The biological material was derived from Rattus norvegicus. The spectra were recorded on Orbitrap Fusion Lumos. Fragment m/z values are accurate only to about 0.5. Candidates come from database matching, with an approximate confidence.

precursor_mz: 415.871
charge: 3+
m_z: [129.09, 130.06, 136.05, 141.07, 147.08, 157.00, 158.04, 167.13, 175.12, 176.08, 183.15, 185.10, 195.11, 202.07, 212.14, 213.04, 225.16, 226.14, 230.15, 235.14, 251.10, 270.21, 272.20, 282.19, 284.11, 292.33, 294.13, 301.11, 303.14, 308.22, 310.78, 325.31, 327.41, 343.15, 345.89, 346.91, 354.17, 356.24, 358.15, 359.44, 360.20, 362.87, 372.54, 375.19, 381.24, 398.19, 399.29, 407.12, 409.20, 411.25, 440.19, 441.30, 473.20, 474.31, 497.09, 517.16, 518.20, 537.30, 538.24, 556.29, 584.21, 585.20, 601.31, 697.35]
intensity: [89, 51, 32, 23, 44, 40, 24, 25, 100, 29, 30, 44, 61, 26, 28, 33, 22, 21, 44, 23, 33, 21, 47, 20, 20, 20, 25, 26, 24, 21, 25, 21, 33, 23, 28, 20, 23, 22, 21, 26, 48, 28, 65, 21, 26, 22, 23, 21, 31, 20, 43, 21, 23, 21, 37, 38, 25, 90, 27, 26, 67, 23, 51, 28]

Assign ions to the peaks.
m/z 175.12: y1 +R
m/z 303.14: y2 +Q
m/z 360.20: y3 +G
m/z 497.09: y4 +H
m/z 584.21: y5 +S
m/z 697.35: y6 +I
m/z 202.07: b2 +SN
m/z 375.19: b7^2
m/z 157.00: y1-18
m/z 585.20: y5 M+1

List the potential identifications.
* SNLSM[+15.9949]ISHGQR [almost certain]

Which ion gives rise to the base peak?
m/z 175.12, ion y1, the last residue (R), charge 1+.